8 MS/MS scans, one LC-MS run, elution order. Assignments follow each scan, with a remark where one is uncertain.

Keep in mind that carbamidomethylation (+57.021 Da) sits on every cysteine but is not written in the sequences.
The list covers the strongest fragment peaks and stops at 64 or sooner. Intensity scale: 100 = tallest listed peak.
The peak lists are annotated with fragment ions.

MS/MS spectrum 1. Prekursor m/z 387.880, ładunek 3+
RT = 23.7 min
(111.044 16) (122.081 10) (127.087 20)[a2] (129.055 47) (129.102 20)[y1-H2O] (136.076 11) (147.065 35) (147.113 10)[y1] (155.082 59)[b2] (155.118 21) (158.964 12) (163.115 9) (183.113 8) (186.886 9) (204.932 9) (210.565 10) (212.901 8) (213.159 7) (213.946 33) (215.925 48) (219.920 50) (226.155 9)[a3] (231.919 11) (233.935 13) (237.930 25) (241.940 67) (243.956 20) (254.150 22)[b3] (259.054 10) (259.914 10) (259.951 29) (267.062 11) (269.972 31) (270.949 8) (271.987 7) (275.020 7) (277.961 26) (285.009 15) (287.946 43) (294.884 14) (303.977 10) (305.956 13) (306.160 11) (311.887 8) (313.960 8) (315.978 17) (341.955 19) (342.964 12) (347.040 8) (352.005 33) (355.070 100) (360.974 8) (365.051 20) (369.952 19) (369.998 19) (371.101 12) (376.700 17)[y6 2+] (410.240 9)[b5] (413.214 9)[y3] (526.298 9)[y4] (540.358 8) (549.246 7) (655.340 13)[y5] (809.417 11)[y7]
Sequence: [+26.0157]-AGVVGPELHEK (80%)

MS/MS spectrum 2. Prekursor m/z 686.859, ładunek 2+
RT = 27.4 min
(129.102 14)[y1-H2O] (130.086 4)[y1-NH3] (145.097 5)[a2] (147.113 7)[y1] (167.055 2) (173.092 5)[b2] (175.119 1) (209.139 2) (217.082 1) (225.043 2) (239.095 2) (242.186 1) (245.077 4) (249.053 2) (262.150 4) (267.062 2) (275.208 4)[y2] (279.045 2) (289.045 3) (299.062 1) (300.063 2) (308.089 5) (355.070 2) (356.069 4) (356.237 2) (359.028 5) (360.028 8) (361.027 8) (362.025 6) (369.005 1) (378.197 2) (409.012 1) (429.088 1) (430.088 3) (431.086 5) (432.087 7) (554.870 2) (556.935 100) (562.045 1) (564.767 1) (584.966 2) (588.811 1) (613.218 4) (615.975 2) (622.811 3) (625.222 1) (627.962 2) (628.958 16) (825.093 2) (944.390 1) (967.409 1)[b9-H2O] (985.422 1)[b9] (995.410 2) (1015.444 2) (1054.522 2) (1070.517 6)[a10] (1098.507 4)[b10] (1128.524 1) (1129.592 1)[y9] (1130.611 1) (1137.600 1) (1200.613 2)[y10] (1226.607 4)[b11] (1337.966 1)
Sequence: TAAENEFVTLKK with a sodium ion in place of a proton (+21.982 Da) (unlocalised) (40%)

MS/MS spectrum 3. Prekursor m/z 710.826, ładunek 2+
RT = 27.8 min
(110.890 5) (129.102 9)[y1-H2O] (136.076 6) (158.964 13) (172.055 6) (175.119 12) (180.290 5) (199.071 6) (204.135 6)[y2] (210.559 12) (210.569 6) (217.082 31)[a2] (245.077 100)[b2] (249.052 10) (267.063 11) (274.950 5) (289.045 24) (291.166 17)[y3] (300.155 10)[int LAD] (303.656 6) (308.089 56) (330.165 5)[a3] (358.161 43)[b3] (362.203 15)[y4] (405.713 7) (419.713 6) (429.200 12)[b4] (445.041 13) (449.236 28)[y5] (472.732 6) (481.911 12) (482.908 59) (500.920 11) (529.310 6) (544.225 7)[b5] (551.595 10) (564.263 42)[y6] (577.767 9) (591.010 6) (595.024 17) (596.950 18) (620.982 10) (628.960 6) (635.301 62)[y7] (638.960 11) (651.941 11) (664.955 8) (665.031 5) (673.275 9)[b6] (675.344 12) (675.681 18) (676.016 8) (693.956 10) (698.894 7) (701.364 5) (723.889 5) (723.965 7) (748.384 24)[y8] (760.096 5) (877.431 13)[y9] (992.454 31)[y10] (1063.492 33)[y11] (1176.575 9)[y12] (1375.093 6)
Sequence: DELADEIAN[+0.9840]SASGK (99%)

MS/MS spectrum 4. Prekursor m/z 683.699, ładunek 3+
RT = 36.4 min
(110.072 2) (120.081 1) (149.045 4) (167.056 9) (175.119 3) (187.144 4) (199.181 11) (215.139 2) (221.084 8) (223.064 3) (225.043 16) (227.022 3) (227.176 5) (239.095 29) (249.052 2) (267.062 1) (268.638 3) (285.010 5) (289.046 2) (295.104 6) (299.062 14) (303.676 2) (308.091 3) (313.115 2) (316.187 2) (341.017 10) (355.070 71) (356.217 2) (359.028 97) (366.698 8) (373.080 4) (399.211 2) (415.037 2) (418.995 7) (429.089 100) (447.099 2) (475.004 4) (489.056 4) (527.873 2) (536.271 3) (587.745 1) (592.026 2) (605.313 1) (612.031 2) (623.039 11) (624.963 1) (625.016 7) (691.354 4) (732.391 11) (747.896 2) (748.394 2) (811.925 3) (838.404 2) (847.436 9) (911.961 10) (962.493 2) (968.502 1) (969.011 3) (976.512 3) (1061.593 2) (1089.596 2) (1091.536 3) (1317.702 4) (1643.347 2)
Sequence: unknown

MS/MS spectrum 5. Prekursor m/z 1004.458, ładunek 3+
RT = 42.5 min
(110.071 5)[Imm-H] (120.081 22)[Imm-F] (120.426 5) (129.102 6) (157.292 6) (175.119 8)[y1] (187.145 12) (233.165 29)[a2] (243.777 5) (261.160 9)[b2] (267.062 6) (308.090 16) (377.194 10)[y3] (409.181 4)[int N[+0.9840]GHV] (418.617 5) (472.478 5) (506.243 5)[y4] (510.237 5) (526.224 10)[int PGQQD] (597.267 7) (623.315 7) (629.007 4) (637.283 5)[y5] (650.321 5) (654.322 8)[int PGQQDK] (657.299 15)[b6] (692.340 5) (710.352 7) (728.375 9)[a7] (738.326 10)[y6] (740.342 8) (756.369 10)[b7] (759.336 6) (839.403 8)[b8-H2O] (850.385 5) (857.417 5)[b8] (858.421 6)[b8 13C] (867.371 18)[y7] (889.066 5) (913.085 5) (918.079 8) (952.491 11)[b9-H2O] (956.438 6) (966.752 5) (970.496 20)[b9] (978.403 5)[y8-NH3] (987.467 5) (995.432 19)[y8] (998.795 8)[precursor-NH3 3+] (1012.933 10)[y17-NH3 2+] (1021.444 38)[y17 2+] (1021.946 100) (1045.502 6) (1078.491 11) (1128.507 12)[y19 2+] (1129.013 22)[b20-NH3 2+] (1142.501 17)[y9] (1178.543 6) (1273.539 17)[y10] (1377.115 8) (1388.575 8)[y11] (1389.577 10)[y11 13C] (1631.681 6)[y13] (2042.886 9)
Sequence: FLSN[+0.9840]GHVTIPGQQDKDMFQETMEAMR (99%)

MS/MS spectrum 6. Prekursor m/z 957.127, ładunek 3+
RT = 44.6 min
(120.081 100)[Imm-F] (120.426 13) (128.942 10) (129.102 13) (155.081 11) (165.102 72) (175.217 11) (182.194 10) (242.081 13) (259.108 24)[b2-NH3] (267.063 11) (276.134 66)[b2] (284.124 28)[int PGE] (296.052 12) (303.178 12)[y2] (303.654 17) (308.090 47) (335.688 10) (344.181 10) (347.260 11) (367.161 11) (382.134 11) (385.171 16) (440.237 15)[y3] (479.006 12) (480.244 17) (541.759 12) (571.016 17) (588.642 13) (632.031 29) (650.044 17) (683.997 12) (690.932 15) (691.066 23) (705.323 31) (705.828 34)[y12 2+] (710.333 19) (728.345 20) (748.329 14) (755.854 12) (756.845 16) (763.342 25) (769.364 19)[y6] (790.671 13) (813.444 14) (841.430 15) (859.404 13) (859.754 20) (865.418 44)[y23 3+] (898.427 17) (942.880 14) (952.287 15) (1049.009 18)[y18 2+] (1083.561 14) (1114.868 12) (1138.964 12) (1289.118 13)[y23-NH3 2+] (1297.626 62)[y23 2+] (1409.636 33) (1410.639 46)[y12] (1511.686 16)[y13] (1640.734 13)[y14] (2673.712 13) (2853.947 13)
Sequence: FQPGETLTEILETPATN[+0.9840]EQEAEHQR (55%) / FQPGETLTEILETPATNEQ[+0.9840]EAEHQR (30%)

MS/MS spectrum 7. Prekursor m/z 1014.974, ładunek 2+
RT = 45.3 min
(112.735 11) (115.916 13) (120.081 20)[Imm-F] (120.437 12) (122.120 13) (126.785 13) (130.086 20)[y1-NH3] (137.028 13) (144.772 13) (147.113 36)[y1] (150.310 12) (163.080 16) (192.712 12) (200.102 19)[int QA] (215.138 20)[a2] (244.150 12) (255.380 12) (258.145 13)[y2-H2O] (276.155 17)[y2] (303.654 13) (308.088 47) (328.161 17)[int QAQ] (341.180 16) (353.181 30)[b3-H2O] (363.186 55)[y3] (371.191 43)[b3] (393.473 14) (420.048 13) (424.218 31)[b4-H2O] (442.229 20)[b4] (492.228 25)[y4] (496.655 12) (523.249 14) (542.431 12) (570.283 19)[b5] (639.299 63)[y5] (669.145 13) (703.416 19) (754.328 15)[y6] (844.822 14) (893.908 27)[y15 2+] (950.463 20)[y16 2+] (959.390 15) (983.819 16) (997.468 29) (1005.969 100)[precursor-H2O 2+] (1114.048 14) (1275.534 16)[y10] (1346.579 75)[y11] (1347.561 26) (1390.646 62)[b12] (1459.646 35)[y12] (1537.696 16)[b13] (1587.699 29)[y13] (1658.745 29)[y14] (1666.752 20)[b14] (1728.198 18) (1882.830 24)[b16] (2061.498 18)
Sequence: ELQAQIAELQEDFESEK, carrying a sodium ion in place of a proton (+21.982 Da) at an undetermined site (90%)

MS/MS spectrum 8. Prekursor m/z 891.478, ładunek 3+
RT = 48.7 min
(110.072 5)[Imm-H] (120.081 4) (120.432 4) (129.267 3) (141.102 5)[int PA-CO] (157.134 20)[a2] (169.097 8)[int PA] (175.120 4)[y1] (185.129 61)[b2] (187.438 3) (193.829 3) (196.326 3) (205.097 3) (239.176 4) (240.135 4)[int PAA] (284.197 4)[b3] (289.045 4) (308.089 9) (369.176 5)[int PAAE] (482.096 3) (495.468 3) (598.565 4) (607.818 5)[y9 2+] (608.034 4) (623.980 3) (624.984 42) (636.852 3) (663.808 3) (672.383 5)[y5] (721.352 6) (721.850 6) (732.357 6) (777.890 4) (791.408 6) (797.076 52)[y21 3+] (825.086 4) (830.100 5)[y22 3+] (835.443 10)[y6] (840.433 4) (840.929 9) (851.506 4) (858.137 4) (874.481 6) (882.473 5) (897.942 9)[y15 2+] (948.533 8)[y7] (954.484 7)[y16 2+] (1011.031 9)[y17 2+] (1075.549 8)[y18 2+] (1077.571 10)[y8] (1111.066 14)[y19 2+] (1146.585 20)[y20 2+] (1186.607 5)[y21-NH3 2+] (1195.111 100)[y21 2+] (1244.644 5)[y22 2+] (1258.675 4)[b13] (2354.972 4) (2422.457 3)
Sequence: ALVPAAELLDSGVISHELYQQLQR plus a sodium ion in place of a proton (+21.982 Da), site not determined (90%)

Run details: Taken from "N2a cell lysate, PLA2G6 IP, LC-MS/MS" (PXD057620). Origin (species): Mus musculus. The study asks how the Parkinson's disease gene PLA2G6 maintains ER-mitochondria contacts. To find its binding partners, PLA2G6 was immunoprecipitated from mouse N2a neuroblastoma cell lysates, with an IgG pull-down as negative control, and the bound proteins were identified by LC-MS/MS. The sample: strain: N2a; material: cell lysate; treatment: IgG control pull-down; medium: DMEM with 10% fetal bovine serum; extract: co-immunoprecipitation, in-gel trypsin digest. The digestion used trypsin. Fragmentation by HCD; spectra measured on Q Exactive.